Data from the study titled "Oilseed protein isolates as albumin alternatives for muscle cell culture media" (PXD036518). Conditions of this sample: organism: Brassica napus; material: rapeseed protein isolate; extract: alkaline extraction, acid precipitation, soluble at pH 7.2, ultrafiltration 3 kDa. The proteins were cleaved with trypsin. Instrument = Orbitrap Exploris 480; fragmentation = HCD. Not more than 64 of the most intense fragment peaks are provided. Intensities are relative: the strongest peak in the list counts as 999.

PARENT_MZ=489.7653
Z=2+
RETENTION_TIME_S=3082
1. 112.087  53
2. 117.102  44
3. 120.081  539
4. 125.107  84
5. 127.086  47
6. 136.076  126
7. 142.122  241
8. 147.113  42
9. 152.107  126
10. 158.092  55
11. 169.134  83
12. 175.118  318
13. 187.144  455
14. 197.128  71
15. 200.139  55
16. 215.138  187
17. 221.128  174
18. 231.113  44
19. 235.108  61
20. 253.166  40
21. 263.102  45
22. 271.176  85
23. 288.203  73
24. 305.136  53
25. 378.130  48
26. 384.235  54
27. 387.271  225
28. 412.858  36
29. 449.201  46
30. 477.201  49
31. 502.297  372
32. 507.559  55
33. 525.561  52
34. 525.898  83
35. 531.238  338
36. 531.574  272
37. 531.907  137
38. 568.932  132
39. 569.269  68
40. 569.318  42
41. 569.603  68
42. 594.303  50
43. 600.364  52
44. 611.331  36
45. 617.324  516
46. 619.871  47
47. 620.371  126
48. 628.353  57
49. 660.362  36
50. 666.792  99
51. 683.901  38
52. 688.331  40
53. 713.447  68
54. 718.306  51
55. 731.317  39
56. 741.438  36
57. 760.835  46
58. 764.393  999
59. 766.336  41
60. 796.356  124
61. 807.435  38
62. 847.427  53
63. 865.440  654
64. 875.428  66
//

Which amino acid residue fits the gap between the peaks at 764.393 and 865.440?
The spacing comes out at 101.047. That corresponds to threonine (T), residue mass 101.048.

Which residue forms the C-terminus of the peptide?
Arginine, i.e. R.

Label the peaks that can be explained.
175.118  y1 +R
288.203  y2 +I
387.271  y3 +V
502.297  y4 +D
617.324  y5 +D
764.393  y6 +F
865.440  y7 +T
215.138  b2 +LT
158.092  y1-NH3
271.176  y2-NH3
847.427  y7-H2O
197.128  b2-H2O
187.144  a2
235.108  internal FD-CO
263.102  internal FD
378.130  internal FDD
477.201  internal FDDV
112.087  immonium R-NH3
120.081  immonium F

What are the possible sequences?
LTFDDVIR [99%]

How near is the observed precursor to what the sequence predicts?
Calculated m/z 489.7664 implies an error of -2.2 ppm.

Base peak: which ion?
The peak at m/z 764.393 is the ion y6, which here means the last 6 residues (FDDVIR), charge 1+.